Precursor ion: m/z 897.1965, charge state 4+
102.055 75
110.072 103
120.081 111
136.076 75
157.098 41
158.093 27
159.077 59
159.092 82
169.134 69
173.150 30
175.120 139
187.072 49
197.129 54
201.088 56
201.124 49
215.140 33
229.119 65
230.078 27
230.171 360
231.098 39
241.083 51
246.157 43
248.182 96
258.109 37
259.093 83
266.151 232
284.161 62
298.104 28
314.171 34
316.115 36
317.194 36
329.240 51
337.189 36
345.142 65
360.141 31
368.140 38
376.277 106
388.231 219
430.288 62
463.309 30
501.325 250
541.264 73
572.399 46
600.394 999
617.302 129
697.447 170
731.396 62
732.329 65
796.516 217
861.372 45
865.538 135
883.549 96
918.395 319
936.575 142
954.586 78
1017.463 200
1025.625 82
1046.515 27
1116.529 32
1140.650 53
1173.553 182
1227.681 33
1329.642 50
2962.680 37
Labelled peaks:
- 175.120: y1
- 246.157: y2
- 317.194: y3
- 388.231: y4
- 617.302: y6
- 732.329: y7
- 861.372: y8
- 918.395: y9
- 1017.463: y10
- 1116.529: y11
- 1173.553: y12
- 1329.642: y14
- 329.240: b1
- 430.288: b2
- 501.325: b3
- 600.394: b4
- 697.447: b5
- 796.516: b6
- 883.549: b7
- 954.586: b8
- 1025.625: b9
- 1140.650: b10
- 1227.681: b11
- 158.093: y1-NH3
- 865.538: b7-H2O
- 936.575: b8-H2O
- 572.399: a4
- 157.098: int(GV)
- 159.077: int(SA)
- 169.134: int(VP-CO)
- 187.072: int(AD)
- 197.129: int(VP)
- 201.088: int(AE)
- 201.124: int(EV-CO)
- 229.119: int(EV)
- 230.078: int(DN)
- 231.098: int(TE)
- 241.083: int(EE-H2O)
- 258.109: int(AAD)
- 259.093: int(EE)
- 266.151: int(PVS-H2O)
- 284.161: int(PVS)
- 298.104: int(EEG-H2O)
- 314.171: int(ELA)
- 316.115: int(EEG)
- 345.142: int(SAAD)
- 360.141: int(TEE)
- 541.264: int(PVSAAD)
- 102.055: immonium E
- 230.171: whole tag
Possible sequences: {"(+229.16)-VTAVPVSAADSTEELAEVEEGVGVVGEDNDAAAR": "high"}
Calculated mass: 3584.7532 Da
Mass error: +1.0 ppm
Share of listed intensity explained: 87%
Backbone bonds with an ion: 23 of 33
Stretches of unproven order: T12-E20, G21-V22, N29-D30

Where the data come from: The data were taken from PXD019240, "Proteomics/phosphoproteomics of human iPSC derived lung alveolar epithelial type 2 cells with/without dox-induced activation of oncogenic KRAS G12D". Species: Homo sapiens. Conditions of this sample: strain: iPSC line with NKX2-1 GFP and SFTPC tdTomato reporters; material: iPSC-derived alveolar epithelial type 2 cells; genotype: doxycycline-inducible KRAS G12D in AAVS1; extract: whole proteome; tmt mix: doxycycline vs vehicle. Digested with trypsin. The instrument in this experiment was Q Exactive HF-X. Processing: isotope clusters collapsed and converted to charge 1; other peaks left as measured.